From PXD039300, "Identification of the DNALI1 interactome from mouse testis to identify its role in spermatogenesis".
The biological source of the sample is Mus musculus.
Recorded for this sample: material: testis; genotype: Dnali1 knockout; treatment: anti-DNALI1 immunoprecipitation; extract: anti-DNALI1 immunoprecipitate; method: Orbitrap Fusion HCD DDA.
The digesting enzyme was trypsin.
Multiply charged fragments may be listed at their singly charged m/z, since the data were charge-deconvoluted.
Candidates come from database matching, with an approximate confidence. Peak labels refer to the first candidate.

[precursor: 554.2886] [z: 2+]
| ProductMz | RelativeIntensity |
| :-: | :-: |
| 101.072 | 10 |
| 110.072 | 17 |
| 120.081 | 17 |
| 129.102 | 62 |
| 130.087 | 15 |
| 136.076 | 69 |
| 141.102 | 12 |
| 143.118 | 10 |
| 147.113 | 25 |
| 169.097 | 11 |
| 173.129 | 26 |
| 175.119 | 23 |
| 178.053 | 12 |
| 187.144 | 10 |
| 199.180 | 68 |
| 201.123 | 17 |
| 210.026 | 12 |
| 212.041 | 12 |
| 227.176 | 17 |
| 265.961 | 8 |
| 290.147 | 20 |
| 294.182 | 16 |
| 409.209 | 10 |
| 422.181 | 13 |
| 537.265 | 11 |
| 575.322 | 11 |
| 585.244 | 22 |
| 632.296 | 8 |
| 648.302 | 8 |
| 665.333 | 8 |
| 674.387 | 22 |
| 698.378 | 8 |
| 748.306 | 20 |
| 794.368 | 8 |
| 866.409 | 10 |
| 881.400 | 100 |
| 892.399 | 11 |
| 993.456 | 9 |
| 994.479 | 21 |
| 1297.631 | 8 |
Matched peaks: y1 +K at 147.113, y2 +F at 294.182, y3 +D at 409.209, y4 +Q at 537.265, y5 +Q at 665.333, y6 +E at 794.368, y7 +S at 881.400, y8 +L at 994.479, b2 +LL at 227.176, y1-H2O at 129.102, y1-NH3 at 130.087, y5-NH3 at 648.302, a2 at 199.180, internal LS-CO at 173.129, internal LS at 201.123, Q immonium at 101.072, F immonium at 120.081
Plausible peptides:
- LLSEQQDFK [0.99]
Elemental formula: C49H78N12O17 | Mass error: +1.7 ppm | Matched intensity: 55% | Bonds covered: 8 of 8 | Precursor neutral mass: 1106.563 Da | Stretches of unproven order: none